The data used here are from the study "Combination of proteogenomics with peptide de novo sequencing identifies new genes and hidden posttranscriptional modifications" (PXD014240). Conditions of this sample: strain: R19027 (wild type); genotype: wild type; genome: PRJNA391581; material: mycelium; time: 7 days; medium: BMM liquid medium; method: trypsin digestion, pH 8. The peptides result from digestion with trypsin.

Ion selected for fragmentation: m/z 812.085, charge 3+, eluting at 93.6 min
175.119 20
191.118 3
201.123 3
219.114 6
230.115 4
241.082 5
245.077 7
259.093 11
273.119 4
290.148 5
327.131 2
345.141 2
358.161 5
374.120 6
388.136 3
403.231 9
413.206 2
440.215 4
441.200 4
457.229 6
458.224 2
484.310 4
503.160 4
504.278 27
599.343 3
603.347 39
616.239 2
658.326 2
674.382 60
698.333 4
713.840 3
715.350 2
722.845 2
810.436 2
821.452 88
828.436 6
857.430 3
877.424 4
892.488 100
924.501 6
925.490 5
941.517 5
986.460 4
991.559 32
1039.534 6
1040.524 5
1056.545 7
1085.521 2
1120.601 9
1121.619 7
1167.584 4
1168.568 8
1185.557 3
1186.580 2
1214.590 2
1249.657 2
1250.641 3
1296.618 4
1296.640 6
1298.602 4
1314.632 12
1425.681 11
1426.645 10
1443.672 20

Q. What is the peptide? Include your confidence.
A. QTDIKEILDEEEVAFAVTLDR
Estimated confidence: secure, 99%

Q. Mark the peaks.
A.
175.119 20 y1
191.118 3 int. AF-CO
201.123 3 int. VT
219.114 6 int. AF
230.115 4 b2
241.082 5 int. EE-H2O
245.077 7 int. DE
259.093 11 int. EE
273.119 4 y2-NH3
290.148 5 y2
327.131 2 b3-H2O
345.141 2 b3
358.161 5 int. LDE
374.120 6 int. DEE
388.136 3 int. EEE
403.231 9 y3
413.206 2 ?
440.215 4 b4-H2O
441.200 4 b4-NH3
457.229 6 ?
458.224 2 b4
484.310 4 int. IKEI
503.160 4 int. DEEE
504.278 27 y4
599.343 3 ?
603.347 39 y5
616.239 2 ?
658.326 2 ?
674.382 60 y6
698.333 4 b6-NH3
713.840 3 b12-NH3 2+
715.350 2 b6
722.845 2 ?
810.436 2 b7-H2O
821.452 88 y7
828.436 6 b7
857.430 3 ?
877.424 4 ?
892.488 100 y8
924.501 6 b8-NH3
925.490 5 ?
941.517 5 b8
986.460 4 ?
991.559 32 y9
1039.534 6 b9-NH3
1040.524 5 ?
1056.545 7 b9
1085.521 2 ?
1120.601 9 y10
1121.619 7 ?
1167.584 4 b10-H2O
1168.568 8 b10-NH3
1185.557 3 ?
1186.580 2 ?
1214.590 2 ?
1249.657 2 y11
1250.641 3 ?
1296.618 4 ?
1296.640 6 b11-H2O
1298.602 4 ?
1314.632 12 b11
1425.681 11 b12-H2O
1426.645 10 b12-NH3
1443.672 20 b12

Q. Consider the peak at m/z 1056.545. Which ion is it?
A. m/z 1056.545 is identified as b9, representing the first 9 residues (QTDIKEILD), charge 1+.

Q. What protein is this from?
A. Alanine--tRNA ligase (ALA1, A0A8S8ZG11), residues 513 to 533.

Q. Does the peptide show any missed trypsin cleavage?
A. Missed cleavage count: 1; located after K5.

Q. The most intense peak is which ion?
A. m/z 892.488 is identified as y8, representing the last 8 residues (AFAVTLDR), charge 1+.